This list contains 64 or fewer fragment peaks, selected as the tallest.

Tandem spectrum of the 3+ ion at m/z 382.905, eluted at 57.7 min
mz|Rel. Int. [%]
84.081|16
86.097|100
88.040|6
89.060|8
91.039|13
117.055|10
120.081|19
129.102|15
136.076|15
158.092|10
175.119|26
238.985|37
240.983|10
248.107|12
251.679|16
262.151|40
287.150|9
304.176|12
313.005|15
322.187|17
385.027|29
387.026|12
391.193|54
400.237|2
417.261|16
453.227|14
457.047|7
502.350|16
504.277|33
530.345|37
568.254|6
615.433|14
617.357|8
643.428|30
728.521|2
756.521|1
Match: FRLILIESR
Confidence: 99%
Elemental formula: C53H91N15O13; Calculated mass: 1145.6921 Da; Bonds covered: 7 of 8; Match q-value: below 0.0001; Taxon: Mus musculus; Precursor neutral mass: 1145.693 Da
Peak annotations: 86.097 imm L/I, 120.081 imm F, 158.092 y1-NH3, 175.119 y1, 262.151 y2, 287.150 b2-NH3, 304.176 b2, 391.193 y3, 400.237 b3-NH3, 417.261 b3, 502.350 a4, 504.277 y4, 530.345 b4, 615.433 a5, 617.357 y5, 643.428 b5

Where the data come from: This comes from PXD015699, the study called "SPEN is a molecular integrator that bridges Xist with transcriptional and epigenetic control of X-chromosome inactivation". The biological source of the sample is Mus musculus. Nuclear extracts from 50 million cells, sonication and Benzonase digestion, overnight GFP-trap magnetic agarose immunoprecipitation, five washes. Experimental condition: material: nuclear extract; extract: GFP-trap immunoprecipitate. Digestion of the proteins employed trypsin. Acquisition details: instrument Q Exactive HF-X, fragmentation HCD.